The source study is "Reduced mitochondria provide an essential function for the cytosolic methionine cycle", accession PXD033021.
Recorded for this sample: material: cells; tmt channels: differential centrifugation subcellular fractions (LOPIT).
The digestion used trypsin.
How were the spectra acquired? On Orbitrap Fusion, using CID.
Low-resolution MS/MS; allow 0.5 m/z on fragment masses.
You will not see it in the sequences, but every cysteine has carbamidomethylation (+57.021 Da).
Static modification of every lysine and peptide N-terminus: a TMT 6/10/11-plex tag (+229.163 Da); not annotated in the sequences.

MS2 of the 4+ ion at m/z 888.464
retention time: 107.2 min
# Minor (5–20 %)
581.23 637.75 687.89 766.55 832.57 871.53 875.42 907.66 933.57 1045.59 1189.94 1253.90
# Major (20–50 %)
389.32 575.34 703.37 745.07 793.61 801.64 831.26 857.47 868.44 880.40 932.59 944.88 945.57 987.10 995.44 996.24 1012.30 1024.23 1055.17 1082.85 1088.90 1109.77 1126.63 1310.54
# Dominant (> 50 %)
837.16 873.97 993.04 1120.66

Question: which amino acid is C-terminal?
Arginine, written R.

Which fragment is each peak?
- y3 +TIR, 389.32
- y5 +GE, 575.34
- y6 +Q, 703.37
- y7 +Q, 831.26
- y8 +T, 932.59
- y9 +L, 1045.59
- b7++, 581.23
- b8++ +I, 637.75
- b9++ +V, 687.89
- b10++ +D, 745.07
- b11++ +L, 801.64
- b12++ +A, 837.16
- b13++ +S, 880.40
- b14++ +E, 944.88
- b15++ +T, 995.44
- b16++ +G, 1024.23
- b18++ +GN, 1109.77
- b19++ +C, 1189.94
- b20++ +Q, 1253.90
- b21++ +L, 1310.54
- a3, 793.61
- y8 iso1, 933.57

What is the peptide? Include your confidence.
- SM(+15.99)KPGSVIVDLASETGGNCQLTQQGETIR: very strong, 98%

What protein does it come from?
NAD(P) transhydrogenase, mitochondrial (PAPYR_8461, B0F474), residues 815 to 843.

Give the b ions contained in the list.
b7, b8, b9, b10, b11, b12, b13, b14, b15, b16, b18, b19, b20 and b21.

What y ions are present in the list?
y3, y5, y6, y7, y8 and y9.